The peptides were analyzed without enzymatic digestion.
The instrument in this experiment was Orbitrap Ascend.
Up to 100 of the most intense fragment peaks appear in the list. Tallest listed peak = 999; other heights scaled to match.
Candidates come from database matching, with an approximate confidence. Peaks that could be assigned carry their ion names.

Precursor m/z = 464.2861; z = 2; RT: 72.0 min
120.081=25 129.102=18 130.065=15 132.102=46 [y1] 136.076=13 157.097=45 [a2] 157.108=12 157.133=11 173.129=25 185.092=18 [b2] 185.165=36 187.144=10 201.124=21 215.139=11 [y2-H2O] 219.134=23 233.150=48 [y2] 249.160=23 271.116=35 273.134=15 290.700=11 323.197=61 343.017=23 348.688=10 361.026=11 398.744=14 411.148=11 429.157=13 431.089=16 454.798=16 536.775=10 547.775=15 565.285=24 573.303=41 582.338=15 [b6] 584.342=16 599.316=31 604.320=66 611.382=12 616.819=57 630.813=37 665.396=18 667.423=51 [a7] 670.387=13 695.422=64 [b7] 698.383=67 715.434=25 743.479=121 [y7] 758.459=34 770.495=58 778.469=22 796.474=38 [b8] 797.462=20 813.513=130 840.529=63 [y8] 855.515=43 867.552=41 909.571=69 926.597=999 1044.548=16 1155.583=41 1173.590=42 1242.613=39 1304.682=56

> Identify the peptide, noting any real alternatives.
{"SPGARLITI": "99%"}

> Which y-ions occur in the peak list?
y1, y2, y7 and y8.

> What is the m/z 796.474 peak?
m/z 796.474, ion b8, the first 8 residues (SPGARLIT), charge 1+.

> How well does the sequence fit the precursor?
We calculate m/z 464.2847, so the error is +2.9 ppm.

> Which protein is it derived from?
Catechol O-methyltransferase (COMT, P21964), residues 131 to 139.